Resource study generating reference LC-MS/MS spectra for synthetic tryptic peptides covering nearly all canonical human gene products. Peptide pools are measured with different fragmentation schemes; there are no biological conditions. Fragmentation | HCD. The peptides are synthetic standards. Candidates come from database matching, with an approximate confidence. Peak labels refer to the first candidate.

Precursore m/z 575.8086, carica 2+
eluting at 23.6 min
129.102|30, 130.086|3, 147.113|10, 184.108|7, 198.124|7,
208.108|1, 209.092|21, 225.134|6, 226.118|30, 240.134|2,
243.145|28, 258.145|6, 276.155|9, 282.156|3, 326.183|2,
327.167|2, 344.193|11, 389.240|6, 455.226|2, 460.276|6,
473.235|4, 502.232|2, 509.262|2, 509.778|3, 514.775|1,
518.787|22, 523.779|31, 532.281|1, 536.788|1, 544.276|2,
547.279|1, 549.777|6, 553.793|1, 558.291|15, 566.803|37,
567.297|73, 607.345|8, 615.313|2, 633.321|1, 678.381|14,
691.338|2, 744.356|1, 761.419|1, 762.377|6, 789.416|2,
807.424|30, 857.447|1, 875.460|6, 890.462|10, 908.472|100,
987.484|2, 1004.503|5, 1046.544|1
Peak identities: 147.11: y1 +K | 276.16: y2 +E | 389.24: y3 +L | 460.28: y4 +A | 607.35: y5 +F | 678.38: y6 +A | 807.42: y7 +E | 908.47: y8 +T | 518.79: y9²⁺ +K | 243.15: b2 +NK | 344.19: b3 +T | 473.24: b4 +E | 544.28: b5 +A | 691.34: b6 +F | 762.38: b7 +A | 875.46: b8 +L | 1004.50: b9 +E | 129.10: y1-H2O | 130.09: y1-NH3 | 258.15: y2-H2O | 789.42: y7-H2O | 890.46: y8-H2O | 509.78: y9-H2O²⁺ | 225.13: b2-H2O | 226.12: b2-NH3 | 326.18: b3-H2O | 327.17: b3-NH3 | 455.23: b4-H2O | 857.45: b8-H2O | 987.48: b9-NH3 | 566.80: parent-H2O²⁺ | 567.30: parent-NH3²⁺
Match: NKTEAFALEK 99%
Error: -0.3 ppm
Share of listed intensity explained: 81%
Cleavages seen: 9 of 9
Order not shown by the fragments: none